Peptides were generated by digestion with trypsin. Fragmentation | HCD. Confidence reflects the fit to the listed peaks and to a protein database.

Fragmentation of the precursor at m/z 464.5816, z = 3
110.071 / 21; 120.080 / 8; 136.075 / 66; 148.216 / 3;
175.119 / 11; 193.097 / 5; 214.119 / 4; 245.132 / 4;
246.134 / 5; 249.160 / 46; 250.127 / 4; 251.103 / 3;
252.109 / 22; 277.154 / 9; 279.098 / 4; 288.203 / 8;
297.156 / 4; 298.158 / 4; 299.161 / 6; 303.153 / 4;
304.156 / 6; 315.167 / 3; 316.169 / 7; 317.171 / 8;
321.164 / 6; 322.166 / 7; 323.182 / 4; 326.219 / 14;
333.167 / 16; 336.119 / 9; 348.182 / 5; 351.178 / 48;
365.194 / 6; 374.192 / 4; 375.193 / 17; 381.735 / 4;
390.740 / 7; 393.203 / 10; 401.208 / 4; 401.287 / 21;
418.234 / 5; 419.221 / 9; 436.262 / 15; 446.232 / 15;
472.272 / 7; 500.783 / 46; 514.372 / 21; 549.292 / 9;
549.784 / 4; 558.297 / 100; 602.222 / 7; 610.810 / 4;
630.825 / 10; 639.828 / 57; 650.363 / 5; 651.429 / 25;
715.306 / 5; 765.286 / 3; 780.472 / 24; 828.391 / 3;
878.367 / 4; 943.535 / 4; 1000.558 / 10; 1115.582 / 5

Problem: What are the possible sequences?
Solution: LYDGYEHILLR
Est. probability: 0.99

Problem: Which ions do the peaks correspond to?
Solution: 110.071 is immonium H, 136.075 is immonium Y, 175.119 is y1, 249.160 is a2, 251.103 is int. YD-CO, 277.154 is b2, 279.098 is int. YD, 288.203 is y2, 326.219 is y5++, 336.119 is int. YDG, 381.735 is y6-H2O++, 390.740 is y6++, 401.287 is y3, 472.272 is y7++, 500.783 is y8++, 514.372 is y4, 549.292 is y9-H2O++, 549.784 is y9-NH3++, 558.297 is y9++, 630.825 is y10-H2O++, 639.828 is y10++, 651.429 is y5, 780.472 is y6, 878.367 is b7, 943.535 is y7, 1000.558 is y8, 1115.582 is y9

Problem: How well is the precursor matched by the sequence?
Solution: Theoretical m/z = 464.5821, thus error = -1.1 ppm.

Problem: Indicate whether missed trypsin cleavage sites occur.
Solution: Zero missed sites.